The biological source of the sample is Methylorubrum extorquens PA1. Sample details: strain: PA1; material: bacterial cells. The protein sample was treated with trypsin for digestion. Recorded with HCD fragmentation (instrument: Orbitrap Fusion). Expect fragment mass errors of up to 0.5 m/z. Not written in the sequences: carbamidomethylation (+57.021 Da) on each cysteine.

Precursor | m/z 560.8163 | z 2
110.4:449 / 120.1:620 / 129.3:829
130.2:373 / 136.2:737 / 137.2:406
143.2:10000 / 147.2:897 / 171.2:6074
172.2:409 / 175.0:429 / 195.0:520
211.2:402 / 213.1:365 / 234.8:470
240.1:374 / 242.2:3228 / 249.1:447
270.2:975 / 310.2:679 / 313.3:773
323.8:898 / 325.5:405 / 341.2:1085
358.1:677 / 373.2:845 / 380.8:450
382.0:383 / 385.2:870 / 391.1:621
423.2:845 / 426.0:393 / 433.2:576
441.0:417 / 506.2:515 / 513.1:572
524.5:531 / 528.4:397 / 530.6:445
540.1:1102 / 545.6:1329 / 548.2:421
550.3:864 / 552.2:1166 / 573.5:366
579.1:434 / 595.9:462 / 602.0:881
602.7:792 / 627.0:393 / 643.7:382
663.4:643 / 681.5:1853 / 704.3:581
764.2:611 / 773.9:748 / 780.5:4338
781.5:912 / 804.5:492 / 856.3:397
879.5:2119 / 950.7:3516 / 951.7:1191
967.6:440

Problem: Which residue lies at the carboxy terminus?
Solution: Lysine, written K.

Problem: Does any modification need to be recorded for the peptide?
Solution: Modifications to report: none.

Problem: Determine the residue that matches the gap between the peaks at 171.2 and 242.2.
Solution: With a residue mass of 71.0, alanine (A) matches the gap of 71.0.

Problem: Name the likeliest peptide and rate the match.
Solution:
1. AVAVVEELYK - confident, 99%

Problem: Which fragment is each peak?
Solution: 129.3 y1-H2O; 136.2 Y immonium; 143.2 a2; 147.2 y1; 171.2 b2; 242.2 b3; 310.2 y2; 313.3 a4; 341.2 b4; 423.2 y3; 663.4 y5-H2O; 681.5 y5; 780.5 y6; 781.5 y6 M+1; 879.5 y7; 950.7 y8; 951.7 y8 M+1

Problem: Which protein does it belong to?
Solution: Methenyltetrahydromethanopterin cyclohydrolase (mch, A0A1P8QVI0), residues 123 to 132.